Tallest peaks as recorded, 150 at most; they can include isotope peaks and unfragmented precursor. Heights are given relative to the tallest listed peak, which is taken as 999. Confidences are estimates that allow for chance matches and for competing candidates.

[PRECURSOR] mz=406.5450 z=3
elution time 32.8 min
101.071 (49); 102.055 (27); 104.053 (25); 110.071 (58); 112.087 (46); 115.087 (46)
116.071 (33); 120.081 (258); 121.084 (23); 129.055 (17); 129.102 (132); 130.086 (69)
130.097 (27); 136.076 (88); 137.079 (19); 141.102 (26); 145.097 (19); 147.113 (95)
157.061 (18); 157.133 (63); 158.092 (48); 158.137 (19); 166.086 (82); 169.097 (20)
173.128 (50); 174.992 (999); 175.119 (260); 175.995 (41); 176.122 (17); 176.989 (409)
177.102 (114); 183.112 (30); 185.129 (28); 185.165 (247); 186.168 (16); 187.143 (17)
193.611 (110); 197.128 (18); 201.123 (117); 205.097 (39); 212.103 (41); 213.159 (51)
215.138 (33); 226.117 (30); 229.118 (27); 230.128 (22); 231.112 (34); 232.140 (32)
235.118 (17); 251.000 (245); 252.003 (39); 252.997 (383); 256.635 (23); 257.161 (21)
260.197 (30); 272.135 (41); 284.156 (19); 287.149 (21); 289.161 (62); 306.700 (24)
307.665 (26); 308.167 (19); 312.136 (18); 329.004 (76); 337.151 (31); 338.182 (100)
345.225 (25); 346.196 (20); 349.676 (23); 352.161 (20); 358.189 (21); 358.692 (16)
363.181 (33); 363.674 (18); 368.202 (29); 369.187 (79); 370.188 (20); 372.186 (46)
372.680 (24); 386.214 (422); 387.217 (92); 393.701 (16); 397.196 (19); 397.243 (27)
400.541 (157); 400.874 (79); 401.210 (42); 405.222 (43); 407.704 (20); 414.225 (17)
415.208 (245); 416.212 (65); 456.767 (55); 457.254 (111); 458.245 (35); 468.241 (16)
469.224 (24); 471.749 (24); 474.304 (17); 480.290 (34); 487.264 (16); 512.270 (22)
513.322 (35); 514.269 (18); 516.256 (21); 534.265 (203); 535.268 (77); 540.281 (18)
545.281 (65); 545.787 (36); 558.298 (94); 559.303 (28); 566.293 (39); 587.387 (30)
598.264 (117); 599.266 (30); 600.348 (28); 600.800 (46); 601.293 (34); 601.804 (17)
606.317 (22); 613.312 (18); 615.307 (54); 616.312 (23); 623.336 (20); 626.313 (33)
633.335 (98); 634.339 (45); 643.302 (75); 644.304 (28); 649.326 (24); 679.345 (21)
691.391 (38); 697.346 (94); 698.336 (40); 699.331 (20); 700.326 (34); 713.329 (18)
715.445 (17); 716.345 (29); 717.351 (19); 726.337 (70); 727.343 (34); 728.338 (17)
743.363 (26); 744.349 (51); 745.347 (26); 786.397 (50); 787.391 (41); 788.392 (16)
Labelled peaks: [(175.119, "y1 +R"), (289.161, "y2 +N"), (386.214, "y3 +P"), (193.611, "y3(2+)"), (457.254, "y4 +A"), (558.298, "y5 +T"), (786.397, "y7 +PM"), (393.701, "y7(2+)"), (471.749, "y8(2+) +R"), (545.281, "y9(2+) +F"), (158.092, "y1-17"), (272.135, "y2-17"), (368.202, "y3-18"), (369.187, "y3-17"), (414.225, "b3-18"), (415.208, "b3-17"), (256.635, "b4-17(2+)"), (643.302, "b5-17"), (743.363, "b6-18"), (744.349, "b6-17"), (372.186, "b6-18(2+)"), (372.680, "b6-17(2+)"), (101.071, "a1"), (400.541, "precursor-18(3+)"), (104.053, "imm. M"), (112.087, "imm. R-17"), (120.081, "imm. F"), (121.084, "imm. F+i"), (176.122, "y1+i"), (370.188, "y3-17+i"), (387.217, "y3+i"), (400.874, "precursor-18(3+)+i"), (401.210, "precursor-18(3+)+2i"), (416.212, "b3-17+i"), (545.787, "y9(2+)+i"), (559.303, "y5+i"), (644.304, "b5-17+i"), (745.347, "b6-17+i")]
Rank 1: QFRPMTAPNR, probability 99%
Chemical formula: C52H84N18O14S | Monoisotopic mass: 1216.6135 Da | Share of listed intensity explained: 31% | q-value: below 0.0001 | Taxon: Drosophila melanogaster | Neutral mass: 1216.613 Da | Residues the ladder does not order: P4-M5

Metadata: Derived from Drosophila melanogaster. For digestion, trypsin was used. Instrument: Q Exactive; fragmentation: HCD.